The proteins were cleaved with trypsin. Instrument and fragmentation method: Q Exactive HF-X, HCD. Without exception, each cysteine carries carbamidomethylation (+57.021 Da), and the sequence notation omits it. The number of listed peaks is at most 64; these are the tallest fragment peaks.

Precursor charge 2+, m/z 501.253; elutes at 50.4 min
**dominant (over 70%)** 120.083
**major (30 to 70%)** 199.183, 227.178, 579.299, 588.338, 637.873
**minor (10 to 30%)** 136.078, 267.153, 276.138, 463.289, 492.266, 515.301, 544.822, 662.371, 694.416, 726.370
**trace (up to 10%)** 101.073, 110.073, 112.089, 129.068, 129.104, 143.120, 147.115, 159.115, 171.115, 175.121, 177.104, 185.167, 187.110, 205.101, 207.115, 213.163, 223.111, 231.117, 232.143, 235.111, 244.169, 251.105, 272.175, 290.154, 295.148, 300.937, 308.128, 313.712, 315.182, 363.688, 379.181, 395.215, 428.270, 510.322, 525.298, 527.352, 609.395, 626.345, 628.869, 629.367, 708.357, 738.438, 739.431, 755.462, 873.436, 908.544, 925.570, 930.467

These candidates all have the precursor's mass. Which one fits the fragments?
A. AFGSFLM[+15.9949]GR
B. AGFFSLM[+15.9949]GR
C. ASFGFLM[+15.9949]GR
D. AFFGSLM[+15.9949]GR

B fits best.

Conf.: almost certain
Fragment ions: 101.073 a2; 112.089 immonium R-NH3; 120.083 immonium F; 129.068 b2; 175.121 y1; 232.143 y2; 276.138 b3; 290.154 y5^2; 315.182 y3-CH4SO; 363.688 y6^2; 379.181 y3; 428.270 y4-CH4SO; 492.266 y4; 515.301 y5-CH4SO; 579.299 y5; 662.371 y6-CH4SO; 708.357 y6-H2O; 726.370 y6; 873.436 y7; 930.467 y8